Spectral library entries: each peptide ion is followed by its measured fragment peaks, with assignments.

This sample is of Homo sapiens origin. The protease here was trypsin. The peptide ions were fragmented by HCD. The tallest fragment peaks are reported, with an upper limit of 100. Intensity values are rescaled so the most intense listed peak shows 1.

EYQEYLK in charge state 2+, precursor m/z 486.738
120.081, 0.646
129.066, 0.065
129.102, 0.457 y1-H2O+
130.065, 0.080
130.086, 0.324 y1-NH3+
136.076, 1.000 Imm-Y
143.118, 0.064
147.113, 0.611 y1+
157.134, 0.051
158.092, 0.065
159.077, 0.054
159.092, 0.134
169.133, 0.065
172.071, 0.048
173.128, 0.102
175.119, 0.418
183.113, 0.107
185.092, 0.045
185.165, 0.065
186.123, 0.050
187.071, 0.047
187.144, 0.053
189.087, 0.045
189.105, 0.065
197.128, 0.113
199.180, 0.104
201.123, 0.151
202.084, 0.086
209.091, 0.045
215.139, 0.100
217.082, 0.058
217.100, 0.050
218.150, 0.053
221.129, 0.061
223.107, 0.061
226.118, 0.102
232.140, 0.044
233.165, 0.061
240.134, 0.087
241.093, 0.085
243.134, 0.084
244.165, 0.071
246.181, 0.083
247.108, 0.686
249.159, 0.108
252.135, 0.046
258.109, 0.097
258.146, 0.047
259.104, 0.112
260.197, 0.234 y2+
265.118, 0.208 a2+
271.176, 0.097
275.102, 0.130 b2-H2O+
280.129, 0.045
282.145, 0.053
283.144, 0.057
288.203, 0.321
292.129, 0.070
293.111, 0.057 b2+
301.167, 0.125
309.156, 0.055
326.182, 0.107
331.679, 0.061 y5-H2O++
333.192, 0.050
337.152, 0.059
344.194, 0.112
354.177, 0.077
355.056, 0.044
375.233, 0.076
403.162, 0.161 b3-H2O+
404.148, 0.056 b3-NH3+
423.261, 0.148 y3+
427.303, 0.101
447.231, 0.053
470.303, 0.070
484.805, 0.045
504.277, 0.115
532.205, 0.050 b4-H2O+
534.296, 0.069 y4-H2O+
546.279, 0.058
552.303, 0.151 y4+
558.267, 0.090
559.253, 0.047
571.259, 0.052
575.301, 0.067
588.312, 0.044
597.299, 0.225
601.330, 0.784
617.321, 0.067
619.263, 0.053
645.316, 0.048
662.347, 0.169 y5-H2O+
663.337, 0.252 y5-NH3+
677.345, 0.093
680.362, 0.112 y5+
684.175, 0.045
694.351, 0.050
714.418, 0.064
732.348, 0.052
780.353, 0.123
Match probability: 99%

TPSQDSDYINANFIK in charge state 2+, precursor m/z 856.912
120.081, 0.364 Imm-F
129.102, 0.217 y1-H2O+
130.086, 0.147 y1-NH3+
136.076, 0.180 Imm-Y
147.113, 0.267 y1+
155.081, 0.078
157.096, 0.039
171.113, 0.299 a2+
173.092, 0.039
173.129, 0.061
175.119, 0.177
183.076, 0.048
185.092, 0.063
186.087, 0.077
191.118, 0.064
197.128, 0.047
199.108, 0.274 b2+
199.180, 0.383
201.123, 0.142
203.085, 0.059
212.103, 0.075
216.098, 0.149
218.149, 0.058
219.113, 0.121
226.119, 0.055
227.175, 0.338
228.134, 0.072
229.116, 0.044
242.150, 0.044
244.093, 0.044
244.166, 0.061
260.197, 0.147 y2+
268.128, 0.067 b3-H2O+
274.122, 0.162
281.113, 0.152
286.139, 0.074 b3+
288.202, 0.044
295.139, 0.069 int PSQ-H2O
296.196, 0.071
298.103, 0.065
303.167, 0.056
313.149, 0.075 int PSQ
314.207, 0.047
316.115, 0.048
331.123, 0.044 int SQD
352.150, 0.056
383.192, 0.043
393.194, 0.043
396.187, 0.053 b4-H2O+
399.197, 0.064
407.264, 0.081 y3+
409.281, 0.052
414.199, 0.086 b4+
421.189, 0.079
428.179, 0.082 int PSQD
428.289, 0.081
479.224, 0.039
512.282, 0.092
513.286, 0.124
521.310, 0.090 y4+
522.301, 0.050
529.224, 0.095 b5+
554.224, 0.070
592.349, 0.073 y5+
596.759, 0.053
630.233, 0.042 int PSQDSD
706.392, 0.193 y6+
727.312, 0.060
731.282, 0.053 b7+
797.876, 0.041 y14-NH3++
806.385, 0.170 y14++
819.475, 0.114 y7+
836.393, 0.068
847.902, 0.078 precursor-H2O++
848.390, 0.091 precursor-NH3++
859.453, 1.000
894.342, 0.047 b8+
905.412, 0.049
980.956, 0.074
982.542, 0.100 y8+
1007.425, 0.055 b9+
1008.436, 0.060 b9+ 13C
1012.956, 0.090
1037.501, 0.043
1069.506, 0.048
1075.617, 0.083
1076.614, 0.173
1081.021, 0.122
1082.010, 0.049
1097.566, 0.080 y9+
1113.017, 0.094
1137.563, 0.078
1169.561, 0.068
1184.594, 0.145 y10+
1219.576, 0.046
1299.618, 0.176 y11+
1301.607, 0.076
1410.664, 0.039 y12-NH3+
1427.692, 0.042 y12+
1514.706, 0.114 y13+
Match probability: 99%